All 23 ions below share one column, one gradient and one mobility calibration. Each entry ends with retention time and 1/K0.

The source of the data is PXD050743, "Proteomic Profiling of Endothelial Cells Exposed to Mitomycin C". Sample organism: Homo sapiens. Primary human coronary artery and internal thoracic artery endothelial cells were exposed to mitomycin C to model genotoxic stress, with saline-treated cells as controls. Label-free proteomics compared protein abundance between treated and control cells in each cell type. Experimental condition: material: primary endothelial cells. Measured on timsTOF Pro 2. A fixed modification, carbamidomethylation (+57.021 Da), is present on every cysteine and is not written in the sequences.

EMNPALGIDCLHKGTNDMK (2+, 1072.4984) RT 26.6 min; 1/K0 = 1.168
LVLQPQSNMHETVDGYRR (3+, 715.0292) RT 21.6 min; 1/K0 = 0.901
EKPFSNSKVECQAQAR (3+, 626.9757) RT 9.0 min; 1/K0 = 0.882
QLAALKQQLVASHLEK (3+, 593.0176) RT 26.0 min; 1/K0 = 0.889
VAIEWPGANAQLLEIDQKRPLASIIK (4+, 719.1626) RT 55.6 min; 1/K0 = 0.928
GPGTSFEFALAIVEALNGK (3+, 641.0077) RT 64.0 min; 1/K0 = 0.894
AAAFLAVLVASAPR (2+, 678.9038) RT 59.1 min; 1/K0 = 1.030
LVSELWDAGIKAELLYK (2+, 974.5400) RT 54.5 min; 1/K0 = 1.198
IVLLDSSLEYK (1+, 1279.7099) RT 41.4 min; 1/K0 = 1.552
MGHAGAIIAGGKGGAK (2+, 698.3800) RT 8.6 min; 1/K0 = 1.015
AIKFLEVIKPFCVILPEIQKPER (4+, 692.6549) RT 59.4 min; 1/K0 = 0.943
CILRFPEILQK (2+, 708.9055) RT 46.2 min; 1/K0 = 0.987
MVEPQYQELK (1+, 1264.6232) RT 20.6 min; 1/K0 = 1.536
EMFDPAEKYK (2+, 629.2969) RT 18.7 min; 1/K0 = 0.940
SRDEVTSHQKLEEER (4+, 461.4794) RT 7.1 min; 1/K0 = 0.759
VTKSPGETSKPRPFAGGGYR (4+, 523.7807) RT 9.7 min; 1/K0 = 0.856
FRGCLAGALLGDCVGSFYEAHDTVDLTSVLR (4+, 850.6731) RT 58.9 min; 1/K0 = 1.046
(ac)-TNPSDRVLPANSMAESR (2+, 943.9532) RT 24.1 min; 1/K0 = 1.068
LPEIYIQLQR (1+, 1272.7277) RT 44.4 min; 1/K0 = 1.546
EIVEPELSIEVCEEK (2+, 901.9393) RT 40.7 min; 1/K0 = 1.076
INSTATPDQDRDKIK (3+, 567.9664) RT 8.0 min; 1/K0 = 0.815
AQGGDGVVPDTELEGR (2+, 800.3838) RT 21.7 min; 1/K0 = 1.003
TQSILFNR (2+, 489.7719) RT 23.5 min; 1/K0 = 0.799